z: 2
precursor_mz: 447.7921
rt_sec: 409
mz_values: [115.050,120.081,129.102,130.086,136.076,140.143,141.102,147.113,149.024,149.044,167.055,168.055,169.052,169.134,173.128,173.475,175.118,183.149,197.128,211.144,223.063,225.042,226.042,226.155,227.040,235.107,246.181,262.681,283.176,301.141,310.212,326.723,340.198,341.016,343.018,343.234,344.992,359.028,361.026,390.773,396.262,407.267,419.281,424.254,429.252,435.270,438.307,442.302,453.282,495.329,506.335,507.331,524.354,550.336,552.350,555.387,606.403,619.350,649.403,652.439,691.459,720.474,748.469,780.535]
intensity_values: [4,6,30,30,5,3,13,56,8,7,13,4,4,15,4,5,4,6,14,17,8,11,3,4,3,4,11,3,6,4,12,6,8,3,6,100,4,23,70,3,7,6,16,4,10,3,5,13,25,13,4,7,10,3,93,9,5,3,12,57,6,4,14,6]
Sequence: K[GG]PLVPVK
Estimated confidence: 99%
Mods: a diglycine remnant of ubiquitin on K1 | Elemental formula: C42H75N11O10 | Mass error: -0.2 ppm | Bond coverage: 6 of 6 | Precursor neutral mass: 893.570 Da | Residues the ladder does not order: none
Fragment matches: 129.102 = y1-H2O; 130.086 = y1-NH3; 147.113 = y1; 169.134 = int(VP-CO); 183.149 = int(PL-CO); 197.128 = int(VP); 211.144 = int(PL); 246.181 = y2; 310.212 = int(PLV); 326.723 = y6^2; 340.198 = b2; 343.234 = y3; 407.267 = int(PLVP); 435.270 = b3-H2O; 442.302 = y4; 453.282 = b3; 506.335 = int(PLVPV); 524.354 = a4; 552.350 = b4; 555.387 = y5; 649.403 = b5; 652.439 = y6; 720.474 = a6; 748.469 = b6

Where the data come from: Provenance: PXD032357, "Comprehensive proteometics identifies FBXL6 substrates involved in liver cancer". Sample from Mus musculus. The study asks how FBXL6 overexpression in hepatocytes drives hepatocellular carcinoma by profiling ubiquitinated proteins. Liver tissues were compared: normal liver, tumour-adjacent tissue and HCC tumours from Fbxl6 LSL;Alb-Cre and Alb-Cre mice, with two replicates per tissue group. The sample: material: liver tissue; health: hepatocellular carcinoma. The sample was digested using trypsin. Instrument: Orbitrap Fusion (fragmentation by HCD).